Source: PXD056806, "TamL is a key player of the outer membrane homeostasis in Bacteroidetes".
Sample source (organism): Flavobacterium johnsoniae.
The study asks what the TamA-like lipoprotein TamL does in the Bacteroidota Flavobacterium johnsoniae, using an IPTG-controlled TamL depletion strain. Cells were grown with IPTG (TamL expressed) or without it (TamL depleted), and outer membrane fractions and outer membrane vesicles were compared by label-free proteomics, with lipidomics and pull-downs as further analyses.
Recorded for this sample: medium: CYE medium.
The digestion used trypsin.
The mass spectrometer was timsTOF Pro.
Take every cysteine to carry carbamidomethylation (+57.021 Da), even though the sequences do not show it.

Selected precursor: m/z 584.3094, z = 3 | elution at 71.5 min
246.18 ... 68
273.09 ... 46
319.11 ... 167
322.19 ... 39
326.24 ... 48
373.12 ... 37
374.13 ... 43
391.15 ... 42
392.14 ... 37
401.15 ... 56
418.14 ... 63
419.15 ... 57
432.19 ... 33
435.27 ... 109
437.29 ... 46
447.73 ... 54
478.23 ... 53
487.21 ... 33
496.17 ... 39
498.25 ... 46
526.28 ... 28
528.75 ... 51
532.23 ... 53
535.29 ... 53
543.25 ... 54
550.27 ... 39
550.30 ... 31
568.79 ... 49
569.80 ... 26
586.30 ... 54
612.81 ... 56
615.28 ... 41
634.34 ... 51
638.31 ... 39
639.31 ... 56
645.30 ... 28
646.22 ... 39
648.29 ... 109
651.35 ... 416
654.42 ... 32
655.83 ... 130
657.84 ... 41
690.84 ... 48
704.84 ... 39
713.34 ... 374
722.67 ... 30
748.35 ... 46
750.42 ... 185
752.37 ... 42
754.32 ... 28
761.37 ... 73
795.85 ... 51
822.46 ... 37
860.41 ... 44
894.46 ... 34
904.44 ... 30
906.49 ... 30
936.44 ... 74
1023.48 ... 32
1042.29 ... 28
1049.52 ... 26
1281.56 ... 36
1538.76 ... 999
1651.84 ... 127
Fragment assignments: 246.18 y2 +VK, 894.46 y7, 447.73 y7++, 1023.48 y8 +E, 568.79 y9++ +I, 655.83 y11++ +SS, 713.34 y12++ +N[+0.9840], 1538.76 y13 +L, 1651.84 y14 +L, 326.24 b3 +VLL, 748.35 y6-H2O, 704.84 y12-NH3++, 761.37 y13-NH3++, 392.14 internal FED
Proposed peptides:
- VLLN[+0.9840]SSIEKEFEDVK - confident, 99%
Bonds covered: 8 of 14; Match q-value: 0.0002; Source protein: UspA domain protein (Fjoh_3232, A5FEX1); Location: 200-214; Organism: Flavobacterium johnsoniae; Measured neutral mass: 1749.906 Da; Stretches of unproven order: K9-D13, V14-K15